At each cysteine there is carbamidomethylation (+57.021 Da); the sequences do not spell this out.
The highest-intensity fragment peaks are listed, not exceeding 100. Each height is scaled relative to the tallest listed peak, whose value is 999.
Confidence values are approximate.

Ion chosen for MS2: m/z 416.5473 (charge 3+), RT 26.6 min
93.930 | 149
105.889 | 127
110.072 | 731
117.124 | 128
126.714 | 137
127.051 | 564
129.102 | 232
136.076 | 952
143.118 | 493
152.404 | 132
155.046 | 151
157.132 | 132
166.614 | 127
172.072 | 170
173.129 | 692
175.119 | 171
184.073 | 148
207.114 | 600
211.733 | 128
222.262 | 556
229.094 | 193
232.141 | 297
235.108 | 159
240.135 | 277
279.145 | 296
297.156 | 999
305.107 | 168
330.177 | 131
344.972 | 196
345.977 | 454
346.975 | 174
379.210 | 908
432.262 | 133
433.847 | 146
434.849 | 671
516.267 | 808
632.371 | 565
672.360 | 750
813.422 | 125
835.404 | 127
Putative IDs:
#1 GNGLAYGVHFGR - 0.99
Modified residues: none
Chemical formula: C56H82N18O15
From protein: Presequence protease, mitochondrial (SMACR_03974, A0A8S9A2H5)
Protein positions: 853-864
Measured neutral mass: 1246.620 Da
Order not shown by the fragments: G1-N2, L4-Y6, G7-V8
Matched peaks:
136.08 → immonium Y
379.21 → y3
516.27 → y4
672.36 → y6
110.07 → immonium H
232.14 → y2
229.09 → b3
175.12 → y1
172.07 → b2
155.05 → b2-NH3

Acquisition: In terms of species, the sample is from Sordaria macrospora. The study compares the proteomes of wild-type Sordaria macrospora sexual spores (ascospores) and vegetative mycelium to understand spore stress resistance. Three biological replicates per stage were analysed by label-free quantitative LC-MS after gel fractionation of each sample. Sample details: genotype: wild type; medium: SWG medium. Peptides were produced with trypsin as the protease. The fragmentation method was HCD, and the measurements were made on Q Exactive HF.